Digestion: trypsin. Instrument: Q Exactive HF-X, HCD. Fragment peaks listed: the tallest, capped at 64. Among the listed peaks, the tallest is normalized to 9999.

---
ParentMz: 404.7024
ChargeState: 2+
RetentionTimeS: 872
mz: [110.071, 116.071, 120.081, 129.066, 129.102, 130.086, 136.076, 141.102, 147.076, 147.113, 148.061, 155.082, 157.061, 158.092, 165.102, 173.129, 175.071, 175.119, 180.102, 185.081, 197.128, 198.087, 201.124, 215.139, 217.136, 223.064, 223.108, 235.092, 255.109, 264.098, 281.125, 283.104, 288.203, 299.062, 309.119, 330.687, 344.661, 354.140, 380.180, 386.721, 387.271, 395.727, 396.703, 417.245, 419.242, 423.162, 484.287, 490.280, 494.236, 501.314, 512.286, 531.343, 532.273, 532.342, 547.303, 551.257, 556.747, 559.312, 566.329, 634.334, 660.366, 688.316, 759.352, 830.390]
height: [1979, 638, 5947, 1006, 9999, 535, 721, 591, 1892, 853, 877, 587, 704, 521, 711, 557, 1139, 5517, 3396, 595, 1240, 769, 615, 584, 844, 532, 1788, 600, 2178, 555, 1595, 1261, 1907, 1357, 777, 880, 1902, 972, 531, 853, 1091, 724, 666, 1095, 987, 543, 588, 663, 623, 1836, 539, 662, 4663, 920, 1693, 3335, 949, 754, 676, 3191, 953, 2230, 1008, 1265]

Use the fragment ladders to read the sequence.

A precursor at m/z 404.7024 with charge 2+ means a neutral mass of 807.390 Da.

The y ladder begins at 19.018 (water plus a proton) and is read from the C-terminus:
y1 175.119: +156.101 = R
y2 288.203: +113.084 = L/I
y3 419.242: +131.039 = M
y4 490.280: +71.038 = A
y5 547.303: +57.023 = G
y6 634.334: +87.031 = S
How far from the last y ion to MH+? 174.06 = possibly S + S

Together the steps give [174.06 Da]SGAMLR, with each open stretch written as its mass. Read L as L or I.

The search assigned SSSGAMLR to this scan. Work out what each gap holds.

SS weighs 174.064, for the gap of 174.06.
Whole peptide: calculated 807.391 Da, measured 807.390.

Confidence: high, 99%
What each peak is: y1 (175.12) | y6 (634.33) | y2 (288.20) | a2 (147.08) | y5 (547.30) | b2 (175.07) | y3 (419.24) | b2-H2O (157.06) | y4 (490.28) | y1-NH3 (158.09)